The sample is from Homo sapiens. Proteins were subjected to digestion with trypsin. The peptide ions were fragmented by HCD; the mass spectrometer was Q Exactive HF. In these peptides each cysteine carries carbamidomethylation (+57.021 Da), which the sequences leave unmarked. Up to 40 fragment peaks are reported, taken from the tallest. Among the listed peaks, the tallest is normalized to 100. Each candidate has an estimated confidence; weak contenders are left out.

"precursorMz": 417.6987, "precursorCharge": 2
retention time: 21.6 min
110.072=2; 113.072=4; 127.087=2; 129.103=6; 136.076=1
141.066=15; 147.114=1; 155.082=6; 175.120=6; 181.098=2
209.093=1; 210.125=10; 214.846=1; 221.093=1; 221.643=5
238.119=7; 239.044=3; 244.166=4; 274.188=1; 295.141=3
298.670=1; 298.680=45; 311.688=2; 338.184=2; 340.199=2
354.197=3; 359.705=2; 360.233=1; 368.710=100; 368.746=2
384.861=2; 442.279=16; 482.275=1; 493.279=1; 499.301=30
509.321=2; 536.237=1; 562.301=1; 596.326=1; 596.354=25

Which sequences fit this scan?
GT[Phospho]PGPAVR - secure

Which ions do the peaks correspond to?
prec-H3PO4(2+) at 368.710, y6(2+) at 298.680, y5 at 499.301, y6 at 596.354, y4 at 442.279, b2-H3PO4 at 141.066, b3-H3PO4 at 238.119, y1 at 175.120, internal-PG at 155.082, y4(2+) at 221.643, b4-H3PO4 at 295.141, b2 at 239.044, y7-H3PO4(2+) at 340.199, internal-PG-CO at 127.087, y2 at 274.188, b7-H3PO4 at 562.301, y5-NH3 at 482.275

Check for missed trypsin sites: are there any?
None.

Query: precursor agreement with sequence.
The calculated m/z comes out at 417.6971, for an error of +3.8 ppm.